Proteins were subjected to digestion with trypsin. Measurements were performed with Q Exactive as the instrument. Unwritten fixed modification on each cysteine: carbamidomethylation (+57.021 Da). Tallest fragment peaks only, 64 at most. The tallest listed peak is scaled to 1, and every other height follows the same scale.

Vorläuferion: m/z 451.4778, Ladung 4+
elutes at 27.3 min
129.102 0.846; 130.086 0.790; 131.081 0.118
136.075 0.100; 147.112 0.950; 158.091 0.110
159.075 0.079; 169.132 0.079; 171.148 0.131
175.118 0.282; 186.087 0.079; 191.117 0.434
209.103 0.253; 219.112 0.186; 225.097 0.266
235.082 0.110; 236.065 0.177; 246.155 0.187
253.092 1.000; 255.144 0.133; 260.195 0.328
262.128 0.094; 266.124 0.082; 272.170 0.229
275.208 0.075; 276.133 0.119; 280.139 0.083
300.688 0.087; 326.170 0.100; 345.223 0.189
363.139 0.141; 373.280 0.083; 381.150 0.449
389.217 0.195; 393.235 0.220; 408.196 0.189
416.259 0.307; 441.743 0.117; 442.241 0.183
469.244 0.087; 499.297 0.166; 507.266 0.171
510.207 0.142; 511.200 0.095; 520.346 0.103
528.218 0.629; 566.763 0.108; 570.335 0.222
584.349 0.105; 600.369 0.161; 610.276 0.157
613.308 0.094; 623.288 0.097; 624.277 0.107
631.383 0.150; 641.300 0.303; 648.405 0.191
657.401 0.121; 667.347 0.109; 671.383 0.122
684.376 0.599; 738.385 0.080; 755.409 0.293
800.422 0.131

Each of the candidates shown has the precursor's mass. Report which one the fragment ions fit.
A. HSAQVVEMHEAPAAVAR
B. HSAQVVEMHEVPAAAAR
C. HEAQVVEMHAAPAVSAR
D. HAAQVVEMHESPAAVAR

(D)
b and y ions with a match: 7 for A, 3 for B, 4 for C and 14 for D.

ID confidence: high
Peaks accounted for: y1-17 158.091, y1 175.118, b2 209.103, y2 246.155, b3-18 262.128, b3 280.139, y3 345.223, b4 408.196, y4 416.259, y9^2 469.244, b5 507.266, b10^2 566.763, y6 584.349, b11^2 610.276, y7 671.383, y8 800.422
Probable co-eluting peptide: DHQFLLK [z=2] - y1 147.112, b2 253.092, y2 260.195, y3 373.280, b3 381.150, y4 520.346, b4 528.218, b5 641.300, y5 648.405